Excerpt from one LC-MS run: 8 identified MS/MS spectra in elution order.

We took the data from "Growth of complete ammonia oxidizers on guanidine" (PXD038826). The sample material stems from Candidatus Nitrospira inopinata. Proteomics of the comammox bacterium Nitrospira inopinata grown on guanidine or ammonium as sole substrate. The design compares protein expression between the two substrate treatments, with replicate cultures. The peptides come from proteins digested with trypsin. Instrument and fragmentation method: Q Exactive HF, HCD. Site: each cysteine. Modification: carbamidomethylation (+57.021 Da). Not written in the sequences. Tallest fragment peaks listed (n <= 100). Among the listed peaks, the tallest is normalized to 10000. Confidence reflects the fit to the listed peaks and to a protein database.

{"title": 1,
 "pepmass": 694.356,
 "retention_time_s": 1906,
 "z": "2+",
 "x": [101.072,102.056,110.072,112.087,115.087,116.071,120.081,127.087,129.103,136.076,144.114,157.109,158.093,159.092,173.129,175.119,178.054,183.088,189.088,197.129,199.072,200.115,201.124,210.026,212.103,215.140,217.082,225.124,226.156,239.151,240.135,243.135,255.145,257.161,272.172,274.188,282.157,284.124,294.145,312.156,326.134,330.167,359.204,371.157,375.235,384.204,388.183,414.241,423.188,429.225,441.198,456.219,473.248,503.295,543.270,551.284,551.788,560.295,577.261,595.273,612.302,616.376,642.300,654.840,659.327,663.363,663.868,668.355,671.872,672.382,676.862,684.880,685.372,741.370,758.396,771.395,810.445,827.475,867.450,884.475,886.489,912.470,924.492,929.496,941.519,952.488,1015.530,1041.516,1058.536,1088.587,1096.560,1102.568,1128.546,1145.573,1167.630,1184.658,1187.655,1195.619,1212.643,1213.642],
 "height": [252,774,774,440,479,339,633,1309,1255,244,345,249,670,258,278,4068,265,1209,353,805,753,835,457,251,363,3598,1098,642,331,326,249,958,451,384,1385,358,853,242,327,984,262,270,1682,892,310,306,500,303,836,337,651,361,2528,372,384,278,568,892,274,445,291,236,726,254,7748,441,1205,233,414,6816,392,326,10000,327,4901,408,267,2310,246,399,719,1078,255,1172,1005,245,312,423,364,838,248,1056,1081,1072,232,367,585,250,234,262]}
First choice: ELSEK(carb)VWNSPR
Match confidence: high
Modified residues: carbamylation on K5
Calculated mass: 1386.6892 Da
Assignments: 175.12 y1 | 272.17 y2 | 359.20 y3 | 473.25 y4 | 659.33 y5 | 758.40 y6 | 929.50 y7 | 1058.54 y8 | 1145.57 y9 | 243.14 b2 | 330.17 b3 | 157.11 y1-H2O | 158.09 y1-NH3 | 255.15 y2-NH3 | 456.22 y4-NH3 | 642.30 y5-NH3 | 741.37 y6-NH3 | 912.47 y7-NH3 | 1041.52 y8-NH3 | 1128.55 y9-NH3 | 225.12 b2-H2O | 312.16 b3-H2O | 441.20 b4-H2O | 612.30 b5-H2O | 102.06 a1 | 215.14 a2 | 173.13 int. LS-CO | 189.09 int. SE-CO | 199.07 int. SE-H2O | 201.12 int. LS | 217.08 int. SE | 388.18 int. SEK(carb) | 112.09 immonium R-NH3 | 159.09 immonium W

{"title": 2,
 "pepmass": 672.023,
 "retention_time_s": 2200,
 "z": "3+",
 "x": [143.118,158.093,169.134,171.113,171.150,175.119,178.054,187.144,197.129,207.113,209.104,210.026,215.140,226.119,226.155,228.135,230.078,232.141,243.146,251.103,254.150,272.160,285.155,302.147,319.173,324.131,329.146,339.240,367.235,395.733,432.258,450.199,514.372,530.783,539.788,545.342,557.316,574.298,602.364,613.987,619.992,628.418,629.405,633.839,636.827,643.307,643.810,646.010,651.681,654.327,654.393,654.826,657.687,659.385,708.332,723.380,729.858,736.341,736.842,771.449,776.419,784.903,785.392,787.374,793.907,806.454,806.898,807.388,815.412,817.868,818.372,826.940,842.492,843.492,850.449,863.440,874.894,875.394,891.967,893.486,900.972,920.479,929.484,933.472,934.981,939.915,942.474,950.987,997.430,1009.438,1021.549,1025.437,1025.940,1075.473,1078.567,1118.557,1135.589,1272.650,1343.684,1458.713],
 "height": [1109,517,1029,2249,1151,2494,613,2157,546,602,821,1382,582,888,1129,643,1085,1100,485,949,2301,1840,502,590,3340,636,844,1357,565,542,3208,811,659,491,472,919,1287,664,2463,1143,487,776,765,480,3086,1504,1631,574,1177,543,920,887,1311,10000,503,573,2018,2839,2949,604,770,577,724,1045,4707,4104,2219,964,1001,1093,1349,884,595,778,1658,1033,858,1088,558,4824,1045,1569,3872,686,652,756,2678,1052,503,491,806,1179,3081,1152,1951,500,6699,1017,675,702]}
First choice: IGTIK(carb)DAHGGQSFGGLISGR
Match confidence: high
Modified residues: carbamylation on K5
Calculated mass: 2013.0392 Da
Assignments: 175.12 y1 | 232.14 y2 | 319.17 y3 | 432.26 y4 | 545.34 y5 | 602.36 y6 | 659.39 y7 | 806.45 y8 | 893.49 y9 | 1021.55 y10 | 1078.57 y11 | 539.79 y11 2+ | 1135.59 y12 | 1272.65 y13 | 636.83 y13 2+ | 1343.68 y14 | 1458.71 y15 | 729.86 y15 2+ | 815.41 y16 2+ | 950.99 y19 2+ | 171.11 b2 | 272.16 b3 | 891.97 b18 2+ | 920.48 b19 2+ | 158.09 y1-NH3 | 302.15 y3-NH3 | 530.78 y11-H2O 2+ | 1118.56 y12-NH3 | 806.90 y16-NH3 2+ | 863.44 y17-NH3 2+ | 942.47 y19-NH3 2+ | 254.15 b3-H2O | 367.24 b4-H2O | 143.12 a2 | 187.14 int. TI-CO | 197.13 int. TI-H2O | 209.10 int. AH | 215.14 int. TI | 228.14 int. GGL | 324.13 int. DAH

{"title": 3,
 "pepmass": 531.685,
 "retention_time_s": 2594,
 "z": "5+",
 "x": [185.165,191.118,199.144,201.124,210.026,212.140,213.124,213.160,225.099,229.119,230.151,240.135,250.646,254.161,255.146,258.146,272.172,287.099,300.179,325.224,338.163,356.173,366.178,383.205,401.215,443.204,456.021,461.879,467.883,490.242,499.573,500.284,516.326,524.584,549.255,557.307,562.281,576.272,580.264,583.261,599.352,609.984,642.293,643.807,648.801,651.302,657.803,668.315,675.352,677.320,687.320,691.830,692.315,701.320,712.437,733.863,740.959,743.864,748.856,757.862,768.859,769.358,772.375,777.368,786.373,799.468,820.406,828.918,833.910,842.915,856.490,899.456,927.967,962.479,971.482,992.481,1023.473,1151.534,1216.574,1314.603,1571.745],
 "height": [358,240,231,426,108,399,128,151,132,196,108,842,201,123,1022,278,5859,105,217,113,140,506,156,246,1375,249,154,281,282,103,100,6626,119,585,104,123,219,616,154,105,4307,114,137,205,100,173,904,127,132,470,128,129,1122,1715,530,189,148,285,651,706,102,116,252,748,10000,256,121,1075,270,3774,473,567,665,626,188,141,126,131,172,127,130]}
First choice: AFHSHATRDQYSLGLLGSLVVEPR as its M+1 isotope
Match confidence: very high
Modified residues: none
Calculated mass: 2652.3772 Da
Assignments: 272.17 y2 | 401.22 y3 | 500.28 y4 | 250.65 y4 2+ | 599.35 y5 | 300.18 y5 2+ | 712.44 y6 | 799.47 y7 | 856.49 y8 | 356.17 b3 | 443.20 b4 | 580.26 b5 | 651.30 b6 | 1023.47 b9 | 1151.53 b10 | 576.27 b10 2+ | 1314.60 b11 | 657.80 b11 2+ | 701.32 b12 2+ | 467.88 b12 3+ | 757.86 b13 2+ | 1571.75 b14 | 786.37 b14 2+ | 524.58 b14 3+ | 842.92 b15 2+ | 562.28 b15 3+ | 899.46 b16 2+ | 927.97 b17 2+ | 971.48 b18 2+ | 254.16 y2-H2O | 255.15 y2-NH3 | 383.21 y3-H2O | 338.16 b3-H2O | 648.80 b11-H2O 2+ | 692.32 b12-H2O 2+ | 748.86 b13-H2O 2+ | 777.37 b14-H2O 2+ | 833.91 b15-H2O 2+ | 962.48 b18-H2O 2+ | 191.12 a2 | 185.17 int. LV-CO | 199.14 int. VV | 201.12 int. SL | 213.16 int. LV | 225.10 int. HS | 229.12 int. VE | 240.14 int. SLG-H2O | 258.15 int. SLG

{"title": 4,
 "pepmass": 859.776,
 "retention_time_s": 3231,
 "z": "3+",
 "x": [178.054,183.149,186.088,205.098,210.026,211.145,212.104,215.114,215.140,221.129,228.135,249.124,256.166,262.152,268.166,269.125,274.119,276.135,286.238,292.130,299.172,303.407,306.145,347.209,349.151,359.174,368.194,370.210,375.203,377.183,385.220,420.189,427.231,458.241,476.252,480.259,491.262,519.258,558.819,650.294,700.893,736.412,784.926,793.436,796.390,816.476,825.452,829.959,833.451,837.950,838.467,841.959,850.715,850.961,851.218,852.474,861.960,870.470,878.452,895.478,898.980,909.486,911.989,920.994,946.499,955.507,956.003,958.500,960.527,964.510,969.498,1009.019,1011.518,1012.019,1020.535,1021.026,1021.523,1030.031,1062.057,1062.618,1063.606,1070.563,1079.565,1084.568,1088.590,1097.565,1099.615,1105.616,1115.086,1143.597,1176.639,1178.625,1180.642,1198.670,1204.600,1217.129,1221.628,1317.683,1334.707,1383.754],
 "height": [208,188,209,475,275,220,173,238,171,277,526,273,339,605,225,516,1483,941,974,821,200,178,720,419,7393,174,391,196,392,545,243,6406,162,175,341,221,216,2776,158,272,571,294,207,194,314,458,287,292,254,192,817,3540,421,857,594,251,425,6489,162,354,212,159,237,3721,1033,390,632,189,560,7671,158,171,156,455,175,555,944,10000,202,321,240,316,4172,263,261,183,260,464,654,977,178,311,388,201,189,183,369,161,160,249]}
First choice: (carb)-TFGAVMSTGPNAGQVRGPVQVAFSR
Match confidence: high
Modified residues: carbamylation on the N-terminus
Calculated mass: 2576.2918 Da
Assignments: 262.15 y2 | 480.26 y4 | 960.53 y9 | 558.82 y10 2+ | 700.89 y13 2+ | 736.41 y14 2+ | 793.44 y15 2+ | 841.96 y16 2+ | 870.47 y17 2+ | 920.99 y18 2+ | 964.51 y19 2+ | 1030.03 y20 2+ | 1079.57 y21 2+ | 1115.09 y22 2+ | 1143.60 y23 2+ | 1217.13 y24 2+ | 292.13 b2 | 349.15 b3 | 420.19 b4 | 519.26 b5 | 650.29 b6 | 1198.67 y11-NH3 | 1383.75 y13-NH3 | 784.93 y15-NH3 2+ | 833.45 y16-NH3 2+ | 861.96 y17-NH3 2+ | 911.99 y18-H2O 2+ | 955.51 y19-H2O 2+ | 956.00 y19-NH3 2+ | 1021.03 y20-H2O 2+ | 1021.52 y20-NH3 2+ | 1070.56 y21-H2O 2+ | 274.12 b2-H2O | 491.26 a5 | 186.09 int. NA | 205.10 int. FG | 212.10 int. PN | 228.14 int. QV | 269.13 int. GPN | 276.14 int. FGA | 299.17 int. QVA | 306.15 int. AFS | 359.17 int. GAVM | 375.20 int. FGAV

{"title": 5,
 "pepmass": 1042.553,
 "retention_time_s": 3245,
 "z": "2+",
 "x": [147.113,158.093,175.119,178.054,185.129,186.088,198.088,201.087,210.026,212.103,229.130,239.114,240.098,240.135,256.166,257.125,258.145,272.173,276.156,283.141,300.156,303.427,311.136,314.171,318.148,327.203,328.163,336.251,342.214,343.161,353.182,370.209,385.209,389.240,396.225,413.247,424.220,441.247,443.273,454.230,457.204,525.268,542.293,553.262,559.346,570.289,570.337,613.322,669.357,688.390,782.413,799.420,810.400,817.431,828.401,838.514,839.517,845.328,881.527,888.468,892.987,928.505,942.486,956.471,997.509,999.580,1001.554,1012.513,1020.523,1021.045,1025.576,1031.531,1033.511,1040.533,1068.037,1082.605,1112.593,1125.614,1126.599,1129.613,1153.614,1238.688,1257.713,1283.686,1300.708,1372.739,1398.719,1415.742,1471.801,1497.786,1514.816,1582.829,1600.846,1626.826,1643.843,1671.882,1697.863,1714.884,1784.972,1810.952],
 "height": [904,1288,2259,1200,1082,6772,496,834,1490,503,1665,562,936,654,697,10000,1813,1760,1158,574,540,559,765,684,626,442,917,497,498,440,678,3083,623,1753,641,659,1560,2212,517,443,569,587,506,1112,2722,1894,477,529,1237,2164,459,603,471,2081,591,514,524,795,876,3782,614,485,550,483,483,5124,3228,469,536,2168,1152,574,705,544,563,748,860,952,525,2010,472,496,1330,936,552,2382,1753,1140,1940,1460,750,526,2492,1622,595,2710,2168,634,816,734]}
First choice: NAALAEVDK(carb)QLAEEGLIEK
Match confidence: high
Modified residues: carbamylation on K9
Calculated mass: 2083.0797 Da
Assignments: 147.11 y1 | 276.16 y2 | 389.24 y3 | 559.35 y5 | 688.39 y6 | 817.43 y7 | 888.47 y8 | 1001.55 y9 | 1129.61 y10 | 1300.71 y11 | 1415.74 y12 | 1514.82 y13 | 1643.84 y14 | 1714.88 y15 | 186.09 b2 | 257.13 b3 | 370.21 b4 | 441.25 b5 | 570.29 b6 | 669.36 b7 | 258.15 y2-H2O | 799.42 y7-H2O | 1112.59 y10-NH3 | 1283.69 y11-NH3 | 1398.72 y12-NH3 | 1497.79 y13-NH3 | 1626.83 y14-NH3 | 1697.86 y15-NH3 | 1810.95 y16-NH3 | 239.11 b3-H2O | 240.10 b3-NH3 | 353.18 b4-NH3 | 424.22 b5-NH3 | 553.26 b6-NH3 | 158.09 a2 | 229.13 a3 | 342.21 a4 | 542.29 a6 | 185.13 int. AL | 201.09 int. AE | 256.17 int. AAL | 300.16 int. AEV | 314.17 int. LAE | 327.20 int. AALA | 385.21 int. ALAE

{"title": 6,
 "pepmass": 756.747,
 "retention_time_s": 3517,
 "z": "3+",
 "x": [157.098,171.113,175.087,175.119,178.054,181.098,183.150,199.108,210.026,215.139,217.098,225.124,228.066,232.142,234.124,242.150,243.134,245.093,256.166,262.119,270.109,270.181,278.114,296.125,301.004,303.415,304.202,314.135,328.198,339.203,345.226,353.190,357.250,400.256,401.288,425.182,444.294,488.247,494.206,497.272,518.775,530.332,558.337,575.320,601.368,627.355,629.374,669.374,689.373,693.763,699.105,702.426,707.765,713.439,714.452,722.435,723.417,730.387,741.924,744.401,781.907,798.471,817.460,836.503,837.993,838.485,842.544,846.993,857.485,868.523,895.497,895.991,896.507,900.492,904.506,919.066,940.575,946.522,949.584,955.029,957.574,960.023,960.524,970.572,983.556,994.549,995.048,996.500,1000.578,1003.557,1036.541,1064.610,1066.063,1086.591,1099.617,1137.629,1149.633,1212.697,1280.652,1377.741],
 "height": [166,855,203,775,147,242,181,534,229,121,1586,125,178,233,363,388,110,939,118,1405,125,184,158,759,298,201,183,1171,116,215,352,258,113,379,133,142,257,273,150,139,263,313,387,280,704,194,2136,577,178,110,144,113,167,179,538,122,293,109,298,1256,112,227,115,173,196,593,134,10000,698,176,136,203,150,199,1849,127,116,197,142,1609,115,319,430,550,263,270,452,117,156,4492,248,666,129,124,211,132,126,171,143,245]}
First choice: FNPTDPINRLELLDANVIGR as its M+1 isotope
Match confidence: very high
Modified residues: none
Calculated mass: 2266.2070 Da
Assignments: 175.12 y1 | 232.14 y2 | 345.23 y3 | 444.29 y4 | 558.34 y5 | 629.37 y6 | 744.40 y7 | 857.49 y8 | 970.57 y9 | 1099.62 y10 | 1212.70 y11 | 741.92 y13 2+ | 798.47 y14 2+ | 846.99 y15 2+ | 904.51 y16 2+ | 955.03 y17 2+ | 1003.56 y18 2+ | 669.37 y18 3+ | 262.12 b2 | 328.20 y3-NH3 | 837.99 y15-H2O 2+ | 838.49 y15-NH3 2+ | 895.50 y16-H2O 2+ | 895.99 y16-NH3 2+ | 946.52 y17-NH3 2+ | 994.55 y18-H2O 2+ | 995.05 y18-NH3 2+ | 245.09 b2-NH3 | 234.12 a2 | 171.11 int. IG | 181.10 int. PT-H2O | 199.11 int. PT | 215.14 int. LE-CO | 225.12 int. LE-H2O | 243.13 int. LE | 270.18 int. VIG | 296.13 int. PTD-H2O | 314.14 int. PTD | 723.42 int. PINRLE

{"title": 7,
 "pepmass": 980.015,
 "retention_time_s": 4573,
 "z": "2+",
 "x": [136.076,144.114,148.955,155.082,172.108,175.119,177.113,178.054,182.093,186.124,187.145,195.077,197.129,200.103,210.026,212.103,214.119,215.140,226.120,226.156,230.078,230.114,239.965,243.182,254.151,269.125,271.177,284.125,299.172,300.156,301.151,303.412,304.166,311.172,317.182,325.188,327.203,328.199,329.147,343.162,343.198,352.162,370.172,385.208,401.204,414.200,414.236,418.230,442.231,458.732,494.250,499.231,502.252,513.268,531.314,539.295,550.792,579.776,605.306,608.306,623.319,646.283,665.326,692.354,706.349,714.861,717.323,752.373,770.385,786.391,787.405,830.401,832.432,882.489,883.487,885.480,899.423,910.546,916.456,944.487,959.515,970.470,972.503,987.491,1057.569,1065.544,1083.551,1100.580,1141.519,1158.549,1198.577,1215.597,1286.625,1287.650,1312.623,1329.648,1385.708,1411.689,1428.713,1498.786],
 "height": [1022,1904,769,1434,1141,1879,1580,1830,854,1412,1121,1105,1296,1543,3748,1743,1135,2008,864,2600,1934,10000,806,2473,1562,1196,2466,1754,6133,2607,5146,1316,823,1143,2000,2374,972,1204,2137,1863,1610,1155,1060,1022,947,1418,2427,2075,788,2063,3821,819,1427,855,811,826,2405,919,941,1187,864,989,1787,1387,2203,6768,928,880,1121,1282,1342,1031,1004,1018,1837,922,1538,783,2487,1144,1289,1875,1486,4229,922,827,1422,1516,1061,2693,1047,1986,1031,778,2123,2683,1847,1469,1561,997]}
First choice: (carb)-KVGPNTFEALDNVLTQAV
Match confidence: high
Other possibilities: K(carb)VGPNTFEALDNVLTQAV - very low
Localization is not certain.
Modified residues: carbamylation on the N-terminus
Calculated mass: 1958.0109 Da
Assignments (first sequence): 317.18 y3 | 418.23 y4 | 531.31 y5 | 172.11 b1 | 271.18 b2 | 328.20 b3 | 539.30 b5 | 787.41 b7 | 916.46 b8 | 987.49 b9 | 494.25 b9 2+ | 1100.58 b10 | 550.79 b10 2+ | 1215.60 b11 | 608.31 b11 2+ | 1329.65 b12 | 665.33 b12 2+ | 1428.71 b13 | 714.86 b13 2+ | 299.17 y3-H2O | 300.16 y3-NH3 | 401.20 y4-NH3 | 254.15 b2-NH3 | 311.17 b3-NH3 | 623.32 b6-NH3 | 770.39 b7-NH3 | 899.42 b8-NH3 | 970.47 b9-NH3 | 1083.55 b10-NH3 | 1198.58 b11-NH3 | 1312.62 b12-NH3 | 1411.69 b13-NH3 | 706.35 b13-NH3 2+ | 144.11 a1 | 243.18 a2 | 269.13 int. GPN | 301.15 int. TQA | 325.19 int. LTQ-H2O | 327.20 int. NVL | 329.15 int. DNV | 343.16 int. LDN | 343.20 int. LTQ | 370.17 int. GPNT | 414.20 int. ALDN | 414.24 int. LTQA | 442.23 int. LDNV

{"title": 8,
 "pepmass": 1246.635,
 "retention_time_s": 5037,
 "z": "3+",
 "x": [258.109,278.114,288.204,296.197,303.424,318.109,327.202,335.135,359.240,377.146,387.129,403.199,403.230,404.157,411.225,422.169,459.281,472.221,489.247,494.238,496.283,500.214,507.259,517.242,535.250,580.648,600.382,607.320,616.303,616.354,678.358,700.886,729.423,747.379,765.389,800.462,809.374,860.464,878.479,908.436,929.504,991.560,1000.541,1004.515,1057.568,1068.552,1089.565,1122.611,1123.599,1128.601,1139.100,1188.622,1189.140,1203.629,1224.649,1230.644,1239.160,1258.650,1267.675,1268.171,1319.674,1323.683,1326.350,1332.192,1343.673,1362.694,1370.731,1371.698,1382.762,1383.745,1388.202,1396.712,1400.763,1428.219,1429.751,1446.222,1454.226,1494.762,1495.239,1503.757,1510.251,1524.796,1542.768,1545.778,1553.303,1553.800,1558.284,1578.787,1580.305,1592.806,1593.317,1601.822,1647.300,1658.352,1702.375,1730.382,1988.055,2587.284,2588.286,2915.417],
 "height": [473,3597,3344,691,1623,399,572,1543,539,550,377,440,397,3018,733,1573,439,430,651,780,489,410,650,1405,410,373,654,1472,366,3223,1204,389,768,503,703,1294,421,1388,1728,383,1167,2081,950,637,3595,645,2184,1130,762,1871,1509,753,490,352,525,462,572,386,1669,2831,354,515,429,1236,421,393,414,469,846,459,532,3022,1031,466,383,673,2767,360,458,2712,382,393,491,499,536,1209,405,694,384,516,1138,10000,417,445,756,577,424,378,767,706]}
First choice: NYGSLPVVDEEGTVVGIVTEYDLLQAMIDGRDLR as its M+1 isotope
Match confidence: very high
Modified residues: none
Calculated mass: 3735.8666 Da
Assignments: 288.20 y2 | 403.23 y3 | 616.35 y5 | 1400.76 y12 | 700.89 y12 2+ | 1004.52 y17 2+ | 1089.57 y19 2+ | 1139.10 y20 2+ | 1239.16 y22 2+ | 1267.68 y23 2+ | 1332.19 y24 2+ | 1396.71 y25 2+ | 1454.23 y26 2+ | 1503.76 y27 2+ | 1553.30 y28 2+ | 1601.82 y29 2+ | 1658.35 y30 2+ | 1730.38 y32 2+ | 278.11 b2 | 335.14 b3 | 422.17 b4 | 535.25 b5 | 1382.76 y12-H2O | 1383.75 y12-NH3 | 1230.64 y22-NH3 2+ | 1323.68 y24-NH3 2+ | 1388.20 y25-NH3 2+ | 1494.76 y27-H2O 2+ | 1495.24 y27-NH3 2+ | 1592.81 y29-H2O 2+ | 1593.32 y29-NH3 2+ | 318.11 b3-NH3 | 404.16 b4-H2O | 517.24 b5-H2O | 507.26 a5 | 296.20 int. PVV | 411.23 int. PVVD | 1268.17 y23 2+ iso1 | 1553.80 y28 2+ iso1